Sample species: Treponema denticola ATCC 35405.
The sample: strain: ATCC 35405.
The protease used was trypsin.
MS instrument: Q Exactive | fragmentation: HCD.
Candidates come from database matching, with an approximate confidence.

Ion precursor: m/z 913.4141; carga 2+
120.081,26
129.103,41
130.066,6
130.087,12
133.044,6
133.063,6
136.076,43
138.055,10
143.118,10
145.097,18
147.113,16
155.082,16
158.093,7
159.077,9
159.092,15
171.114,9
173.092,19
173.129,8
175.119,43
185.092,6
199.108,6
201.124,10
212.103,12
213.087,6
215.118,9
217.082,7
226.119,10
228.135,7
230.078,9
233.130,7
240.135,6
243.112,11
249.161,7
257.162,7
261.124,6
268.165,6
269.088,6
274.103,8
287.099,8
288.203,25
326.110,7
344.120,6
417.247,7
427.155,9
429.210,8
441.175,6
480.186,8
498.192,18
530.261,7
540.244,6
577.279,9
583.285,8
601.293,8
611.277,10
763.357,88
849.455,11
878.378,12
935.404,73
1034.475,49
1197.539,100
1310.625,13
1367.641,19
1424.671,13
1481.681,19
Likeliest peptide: ATGN(+0.98)GGGIYVGDWC(+57.02)ELR
Chance of being right: 98%
Lower-ranked matches: none
Mods: deamidation on N4 and carbamidomethylation on C14; Chemical formula: C78H116N22O27S; Monoisotopic mass: 1824.8101 Da; Share of listed intensity explained: 69%; Bonds covered: 14 of 16; From protein: Lipoprotein, putative (TDE_1246, Q73NA9); Position in protein: 574-590
Explained peaks:
120.081,26 none
129.103,41 none
130.066,6 none
130.087,12 none
133.044,6 Imm-C(cam)
133.063,6 none
136.076,43 Imm-Y
138.055,10 none
143.118,10 internal GI-28
145.097,18 a2
147.113,16 none
155.082,16 b2-18
158.093,7 y1-17
159.077,9 internal TG
159.092,15 Imm-W
171.114,9 internal GI
173.092,19 b2
173.129,8 none
175.119,43 y1
185.092,6 none
199.108,6 none
201.124,10 none
212.103,12 b3-18
213.087,6 none
215.118,9 none
217.082,7 none
226.119,10 none
228.135,7 internal GGI
230.078,9 internal GN(+0.98)G
233.130,7 none
240.135,6 none
243.112,11 none
249.161,7 none
257.162,7 none
261.124,6 none
268.165,6 none
269.088,6 none
274.103,8 internal TGN(+0.98)
287.099,8 internal GN(+0.98)GG
288.203,25 y2
326.110,7 none
344.120,6 none
417.247,7 y3
427.155,9 none
429.210,8 none
441.175,6 b6-18
480.186,8 none
498.192,18 b7-18
530.261,7 none
540.244,6 none
577.279,9 y4
583.285,8 none
601.293,8 none
611.277,10 b8-18
763.357,88 y5
849.455,11 none
878.378,12 y6
935.404,73 y7
1034.475,49 y8
1197.539,100 y9
1310.625,13 y10
1367.641,19 y11
1424.671,13 y12
1481.681,19 y13